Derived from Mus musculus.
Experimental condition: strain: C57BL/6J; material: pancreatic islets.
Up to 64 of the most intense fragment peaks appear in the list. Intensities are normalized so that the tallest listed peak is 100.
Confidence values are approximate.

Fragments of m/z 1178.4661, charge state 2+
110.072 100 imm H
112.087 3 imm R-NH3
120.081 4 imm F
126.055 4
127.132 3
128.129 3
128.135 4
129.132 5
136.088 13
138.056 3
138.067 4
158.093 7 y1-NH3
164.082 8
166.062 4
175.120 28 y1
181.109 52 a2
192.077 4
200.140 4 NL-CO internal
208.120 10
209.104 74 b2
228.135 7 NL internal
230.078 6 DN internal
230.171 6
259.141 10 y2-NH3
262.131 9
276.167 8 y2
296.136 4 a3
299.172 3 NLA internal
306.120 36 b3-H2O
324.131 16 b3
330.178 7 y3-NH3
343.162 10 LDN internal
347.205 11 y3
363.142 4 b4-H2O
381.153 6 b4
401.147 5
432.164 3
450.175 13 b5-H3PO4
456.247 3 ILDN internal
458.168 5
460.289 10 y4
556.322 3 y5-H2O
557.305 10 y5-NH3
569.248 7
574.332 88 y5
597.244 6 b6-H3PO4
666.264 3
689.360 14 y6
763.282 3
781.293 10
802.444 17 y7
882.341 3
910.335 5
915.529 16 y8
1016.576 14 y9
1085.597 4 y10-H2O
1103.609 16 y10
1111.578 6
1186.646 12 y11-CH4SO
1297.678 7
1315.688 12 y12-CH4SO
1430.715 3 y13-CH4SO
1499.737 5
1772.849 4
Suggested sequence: HADGS(+79.97)FS(+79.97)DEM(+15.99)STILDNLATR [95%]
PTMs: phosphorylation on S5, phosphorylation on S7 and oxidation on M10
Elemental formula: C90H144N26O42P2S
Calculated monoisotopic mass: 2354.9127 Da
Mass error: +2.1 ppm
Share of listed intensity explained: 81%
Cleavages seen: 13 of 19
Taxon: Mus musculus